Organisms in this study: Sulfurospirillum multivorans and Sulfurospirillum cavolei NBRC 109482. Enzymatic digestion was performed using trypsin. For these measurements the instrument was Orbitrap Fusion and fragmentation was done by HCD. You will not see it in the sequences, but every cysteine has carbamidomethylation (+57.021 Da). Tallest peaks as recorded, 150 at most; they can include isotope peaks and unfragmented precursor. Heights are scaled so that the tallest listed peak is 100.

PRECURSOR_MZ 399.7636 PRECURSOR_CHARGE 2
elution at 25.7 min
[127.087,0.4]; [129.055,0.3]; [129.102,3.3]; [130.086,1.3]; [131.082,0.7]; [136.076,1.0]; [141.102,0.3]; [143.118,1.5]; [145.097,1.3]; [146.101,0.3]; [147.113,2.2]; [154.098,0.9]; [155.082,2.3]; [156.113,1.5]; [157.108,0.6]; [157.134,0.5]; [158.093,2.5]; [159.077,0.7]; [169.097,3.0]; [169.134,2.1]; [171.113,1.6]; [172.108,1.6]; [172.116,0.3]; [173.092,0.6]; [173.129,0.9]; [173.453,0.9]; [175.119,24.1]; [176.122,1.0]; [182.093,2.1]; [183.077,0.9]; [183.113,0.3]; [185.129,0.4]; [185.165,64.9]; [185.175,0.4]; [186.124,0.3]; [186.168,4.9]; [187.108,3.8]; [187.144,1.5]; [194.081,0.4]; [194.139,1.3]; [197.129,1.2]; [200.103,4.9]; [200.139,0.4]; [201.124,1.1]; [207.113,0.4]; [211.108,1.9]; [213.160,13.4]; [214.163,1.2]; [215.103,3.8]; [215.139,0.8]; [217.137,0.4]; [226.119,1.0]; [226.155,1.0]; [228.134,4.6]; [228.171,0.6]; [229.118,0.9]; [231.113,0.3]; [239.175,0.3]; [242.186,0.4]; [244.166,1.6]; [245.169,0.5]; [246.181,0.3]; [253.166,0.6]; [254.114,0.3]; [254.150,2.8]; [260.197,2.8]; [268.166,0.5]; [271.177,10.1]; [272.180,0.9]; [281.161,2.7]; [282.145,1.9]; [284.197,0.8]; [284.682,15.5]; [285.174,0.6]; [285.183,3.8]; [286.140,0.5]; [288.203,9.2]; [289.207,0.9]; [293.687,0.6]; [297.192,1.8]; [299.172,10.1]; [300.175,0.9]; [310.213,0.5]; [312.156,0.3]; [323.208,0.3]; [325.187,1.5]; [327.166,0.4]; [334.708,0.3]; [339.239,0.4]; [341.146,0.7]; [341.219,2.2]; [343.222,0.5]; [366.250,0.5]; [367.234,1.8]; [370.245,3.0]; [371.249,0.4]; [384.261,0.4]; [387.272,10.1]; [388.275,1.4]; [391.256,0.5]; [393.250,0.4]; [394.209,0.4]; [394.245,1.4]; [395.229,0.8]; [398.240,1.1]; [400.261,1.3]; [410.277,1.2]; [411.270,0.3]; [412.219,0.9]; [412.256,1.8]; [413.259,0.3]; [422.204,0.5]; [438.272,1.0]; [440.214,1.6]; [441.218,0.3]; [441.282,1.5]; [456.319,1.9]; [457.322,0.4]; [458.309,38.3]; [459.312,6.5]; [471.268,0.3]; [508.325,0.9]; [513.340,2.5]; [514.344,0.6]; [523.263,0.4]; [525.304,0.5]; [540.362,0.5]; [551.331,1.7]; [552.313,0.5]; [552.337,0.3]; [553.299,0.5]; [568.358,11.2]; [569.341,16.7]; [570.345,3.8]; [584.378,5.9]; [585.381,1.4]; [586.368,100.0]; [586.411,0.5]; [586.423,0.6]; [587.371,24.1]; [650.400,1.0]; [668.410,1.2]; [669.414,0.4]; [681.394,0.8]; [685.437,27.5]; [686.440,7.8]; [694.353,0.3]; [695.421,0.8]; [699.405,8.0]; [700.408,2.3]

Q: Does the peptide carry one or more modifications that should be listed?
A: No modifications to list.

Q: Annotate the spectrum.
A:
m/z 175.119: y1 +R
m/z 288.203: y2 +I
m/z 387.272: y3 +V
m/z 458.309: y4 +A
m/z 586.368: y5 +Q
m/z 293.687: y5 2+
m/z 685.437: y6 +V
m/z 343.222: y6 2+
m/z 213.160: b2 +IV
m/z 341.219: b3 +Q
m/z 412.256: b4 +A
m/z 157.108: y1-H2O
m/z 158.093: y1-NH3
m/z 271.177: y2-NH3
m/z 370.245: y3-NH3
m/z 441.282: y4-NH3
m/z 569.341: y5-NH3
m/z 285.174: y5-NH3 2+
m/z 668.410: y6-NH3
m/z 334.708: y6-NH3 2+
m/z 323.208: b3-H2O
m/z 394.245: b4-H2O
m/z 395.229: b4-NH3
m/z 185.165: a2
m/z 384.261: a4
m/z 143.118: int(AV-CO)
m/z 171.113: int(AV)
m/z 172.108: int(QA-CO)
m/z 200.103: int(QA)
m/z 200.139: int(VQ-CO)
m/z 228.134: int(VQ)
m/z 284.197: int(AVI)
m/z 299.172: int(VQA)
m/z 398.240: int(VQAV)
m/z 172.116: int(AV) isotope
m/z 176.122: y1 isotope
m/z 186.168: a2 isotope
m/z 214.163: b2 isotope
m/z 272.180: y2-NH3 isotope
m/z 289.207: y2 isotope
m/z 300.175: int(VQA) isotope
m/z 371.249: y3-NH3 isotope
m/z 388.275: y3 isotope
m/z 413.259: b4 isotope
m/z 459.312: y4 isotope
m/z 570.345: y5-NH3 isotope
m/z 587.371: y5 isotope
m/z 669.414: y6-NH3 isotope
m/z 686.440: y6 isotope

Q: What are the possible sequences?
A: IVQAVIR
Conf.: 99%
Next best: none found
Further peaks fit a co-eluting peptide: VDAGPVLK [z=2] - y1 147.113, b2 215.103, y2 260.197, b3 286.140, b5 440.214, y4 456.319, y5 513.340, y6 584.378, y7 699.405